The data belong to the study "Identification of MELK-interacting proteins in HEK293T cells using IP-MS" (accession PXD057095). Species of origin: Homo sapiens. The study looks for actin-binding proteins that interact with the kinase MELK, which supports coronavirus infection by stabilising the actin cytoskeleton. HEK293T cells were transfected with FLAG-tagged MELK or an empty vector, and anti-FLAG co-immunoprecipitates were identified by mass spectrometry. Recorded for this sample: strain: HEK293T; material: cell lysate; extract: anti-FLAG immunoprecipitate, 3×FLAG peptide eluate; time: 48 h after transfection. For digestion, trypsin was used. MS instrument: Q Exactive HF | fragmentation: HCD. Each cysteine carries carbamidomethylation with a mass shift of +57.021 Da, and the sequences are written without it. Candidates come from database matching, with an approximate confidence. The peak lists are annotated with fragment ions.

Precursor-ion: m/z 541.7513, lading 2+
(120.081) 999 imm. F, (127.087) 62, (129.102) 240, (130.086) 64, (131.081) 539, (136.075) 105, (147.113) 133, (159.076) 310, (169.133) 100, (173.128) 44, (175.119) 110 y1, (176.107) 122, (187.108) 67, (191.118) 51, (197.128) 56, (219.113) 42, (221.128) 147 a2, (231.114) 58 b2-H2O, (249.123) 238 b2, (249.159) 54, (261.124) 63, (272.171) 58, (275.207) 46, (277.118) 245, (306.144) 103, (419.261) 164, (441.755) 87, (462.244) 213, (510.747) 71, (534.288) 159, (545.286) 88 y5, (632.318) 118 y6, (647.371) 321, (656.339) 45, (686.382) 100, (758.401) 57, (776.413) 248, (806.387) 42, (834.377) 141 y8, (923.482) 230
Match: FTSDSPMAAR
Estimated confidence: very likely, 90%
Mods: none | Molecular formula: C45H71N13O16S | Precursor mass error: +1.7 ppm | Cleavages seen: 4 of 9 | Protein match: Smoothelin (SMTN, P53814) | Position in protein: 337-346 | Observed mass: 1081.488 Da